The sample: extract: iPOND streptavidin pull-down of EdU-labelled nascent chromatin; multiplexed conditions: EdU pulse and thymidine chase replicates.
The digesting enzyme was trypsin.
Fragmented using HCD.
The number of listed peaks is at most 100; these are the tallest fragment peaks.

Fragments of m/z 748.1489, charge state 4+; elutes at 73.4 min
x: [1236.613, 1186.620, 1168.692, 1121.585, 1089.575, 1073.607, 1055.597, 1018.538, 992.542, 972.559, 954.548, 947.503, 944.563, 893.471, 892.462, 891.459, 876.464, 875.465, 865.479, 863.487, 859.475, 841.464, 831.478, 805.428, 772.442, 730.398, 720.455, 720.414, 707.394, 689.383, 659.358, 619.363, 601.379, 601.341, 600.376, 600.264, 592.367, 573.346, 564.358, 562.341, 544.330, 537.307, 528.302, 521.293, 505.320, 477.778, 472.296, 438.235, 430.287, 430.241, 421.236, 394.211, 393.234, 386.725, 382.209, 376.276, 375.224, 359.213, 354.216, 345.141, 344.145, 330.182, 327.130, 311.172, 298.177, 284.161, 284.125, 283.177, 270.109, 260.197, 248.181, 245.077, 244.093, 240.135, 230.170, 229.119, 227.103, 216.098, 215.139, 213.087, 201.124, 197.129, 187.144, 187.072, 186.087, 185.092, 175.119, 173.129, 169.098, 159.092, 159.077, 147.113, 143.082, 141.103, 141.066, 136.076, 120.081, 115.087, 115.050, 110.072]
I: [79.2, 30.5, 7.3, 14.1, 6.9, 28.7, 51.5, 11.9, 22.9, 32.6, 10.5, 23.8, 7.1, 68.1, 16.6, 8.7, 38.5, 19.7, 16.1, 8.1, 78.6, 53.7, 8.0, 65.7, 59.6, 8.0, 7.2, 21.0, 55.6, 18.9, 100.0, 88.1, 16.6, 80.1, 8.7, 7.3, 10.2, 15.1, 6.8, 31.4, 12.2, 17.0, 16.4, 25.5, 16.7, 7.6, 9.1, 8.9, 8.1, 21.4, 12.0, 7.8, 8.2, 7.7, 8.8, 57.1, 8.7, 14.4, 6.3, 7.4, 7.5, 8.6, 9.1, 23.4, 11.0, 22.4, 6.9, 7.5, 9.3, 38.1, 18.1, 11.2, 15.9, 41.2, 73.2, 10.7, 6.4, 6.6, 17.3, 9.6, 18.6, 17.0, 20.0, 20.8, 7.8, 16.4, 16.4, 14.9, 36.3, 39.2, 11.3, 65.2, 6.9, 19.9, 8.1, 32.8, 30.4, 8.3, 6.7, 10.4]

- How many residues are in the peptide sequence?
  It contains 27 residues.

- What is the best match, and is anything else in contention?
  * [TMT6plex]-SLNDLSLTITTGGETAPAAAAGEGGEK[TMT6plex] (near certain, 99%)

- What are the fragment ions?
  216.098	internal TGG
230.170	intact tag
240.135	internal APA
244.093	internal GGE
311.172	internal APAA
345.141	internal TGGE
376.276	y1
382.209	internal PAAAA
394.211	y6-H2O++
430.287	b2
505.320	y2
544.330	b3
562.341	y3
619.363	y4
659.358	b4
730.398	y5-H2O
772.442	b5
805.428	y6
831.478	a6
841.464	b6-H2O
859.475	b6
876.464	y7
944.563	a7
947.503	y8
954.548	b7-H2O
972.559	b7
1018.538	y9
1055.597	b8-H2O
1073.607	b8
1089.575	y10
1186.620	y11

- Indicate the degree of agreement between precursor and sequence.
  Calc. m/z 748.1487, error +0.3 ppm.

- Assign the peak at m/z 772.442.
  m/z 772.442 represents b5, namely the first 5 residues (SLNDL), charge 1+.